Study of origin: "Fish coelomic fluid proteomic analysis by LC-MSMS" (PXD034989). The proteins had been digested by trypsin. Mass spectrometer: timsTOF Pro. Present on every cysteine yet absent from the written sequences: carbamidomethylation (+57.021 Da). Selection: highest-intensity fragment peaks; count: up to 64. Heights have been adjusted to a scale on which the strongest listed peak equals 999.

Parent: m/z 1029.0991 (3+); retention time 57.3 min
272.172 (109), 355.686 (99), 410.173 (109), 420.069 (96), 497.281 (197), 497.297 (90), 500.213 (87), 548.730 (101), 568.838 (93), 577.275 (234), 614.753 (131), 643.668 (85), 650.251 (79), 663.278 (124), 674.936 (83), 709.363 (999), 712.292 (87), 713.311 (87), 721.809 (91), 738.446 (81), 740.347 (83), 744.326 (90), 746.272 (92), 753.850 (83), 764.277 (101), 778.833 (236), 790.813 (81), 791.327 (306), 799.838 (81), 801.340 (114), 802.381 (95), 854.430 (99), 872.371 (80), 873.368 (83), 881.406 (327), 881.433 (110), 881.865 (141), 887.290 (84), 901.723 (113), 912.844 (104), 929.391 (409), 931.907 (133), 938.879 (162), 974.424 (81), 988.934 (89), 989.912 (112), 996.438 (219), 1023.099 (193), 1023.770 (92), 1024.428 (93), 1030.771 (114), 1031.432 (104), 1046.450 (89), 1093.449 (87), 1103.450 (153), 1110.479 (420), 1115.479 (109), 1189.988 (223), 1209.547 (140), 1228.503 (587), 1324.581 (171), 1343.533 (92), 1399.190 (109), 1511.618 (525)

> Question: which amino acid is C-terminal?
The residue is arginine (R).

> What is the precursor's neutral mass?
That works out to 3084.275 Da: (m/z − 1.00728) × 3.

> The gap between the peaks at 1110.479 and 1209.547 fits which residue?
Between the peaks lies a gap of 99.068, matching valine (V), for which the residue mass is 99.068.

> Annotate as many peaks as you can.
272.172  y2 +PR
497.281  y4 +PQ
709.363  y6 +PD
881.406  y8 +GD
996.438  y9 +D
1110.479  y10 +N
1209.547  y11 +V
1324.581  y12 +D
744.326  y13++ +Y
929.391  y17++
577.275  b5
1228.503  b10
614.753  b10++
663.278  b11++ +P
1511.618  b13 +DA
799.838  b14++ +S
938.879  b16++ +YD
1343.533  b24++
1093.449  y10-NH3
778.833  y14-H2O++
410.173  b7-NH3++
548.730  b9-NH3++
712.292  b12-NH3++
790.813  b14-H2O++
791.327  b14-NH3++
872.371  b15-H2O++
1023.099  p-H2O+++

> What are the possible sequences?
NHPDLMQNYDPDASYDVNDGDPDPQPR
Chance of being right: 0.99